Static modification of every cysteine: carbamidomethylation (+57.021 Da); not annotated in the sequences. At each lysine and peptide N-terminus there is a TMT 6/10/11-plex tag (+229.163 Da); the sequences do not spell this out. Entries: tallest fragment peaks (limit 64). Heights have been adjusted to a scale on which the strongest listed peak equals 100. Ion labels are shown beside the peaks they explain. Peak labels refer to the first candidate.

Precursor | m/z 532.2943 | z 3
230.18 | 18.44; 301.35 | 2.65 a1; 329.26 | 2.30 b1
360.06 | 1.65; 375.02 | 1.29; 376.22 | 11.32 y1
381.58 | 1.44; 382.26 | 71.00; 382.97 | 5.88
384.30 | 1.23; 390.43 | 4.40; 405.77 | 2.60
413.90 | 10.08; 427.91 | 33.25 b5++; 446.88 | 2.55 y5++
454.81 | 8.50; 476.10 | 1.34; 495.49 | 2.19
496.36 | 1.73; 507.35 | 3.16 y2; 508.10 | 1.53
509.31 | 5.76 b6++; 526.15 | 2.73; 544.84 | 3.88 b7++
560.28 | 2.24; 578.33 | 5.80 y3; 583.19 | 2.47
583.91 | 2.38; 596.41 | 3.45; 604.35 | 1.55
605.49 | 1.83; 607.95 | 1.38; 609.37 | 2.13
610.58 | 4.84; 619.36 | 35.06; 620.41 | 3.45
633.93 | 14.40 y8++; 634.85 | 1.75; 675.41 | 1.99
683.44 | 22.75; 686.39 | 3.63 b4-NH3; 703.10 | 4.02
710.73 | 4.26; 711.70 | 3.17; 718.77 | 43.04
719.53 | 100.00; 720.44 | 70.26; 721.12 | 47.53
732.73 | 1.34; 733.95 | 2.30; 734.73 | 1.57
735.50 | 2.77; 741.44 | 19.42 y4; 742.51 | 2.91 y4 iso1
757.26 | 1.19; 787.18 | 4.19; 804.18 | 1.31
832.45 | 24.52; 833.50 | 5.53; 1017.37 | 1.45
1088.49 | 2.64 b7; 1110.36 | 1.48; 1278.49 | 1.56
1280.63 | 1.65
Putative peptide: VFQVEYAMK and a sodium ion in place of a proton (+21.982 Da), position not fixed by the fragments
ID confidence: tentative, 40%
Alternative assignments: nothing close
Observed mass: 1593.861 Da

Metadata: Organisms in this study: Homo sapiens and Mus musculus. Experimental condition: material: sorted blood reticulocytes; method: TMT multiplexed, SPS-MS3 with FAIMS; fraction: BPRP fraction 02. Enzyme: trypsin. Dissociation method: CID. Fragment m/z values are accurate only to about 0.5.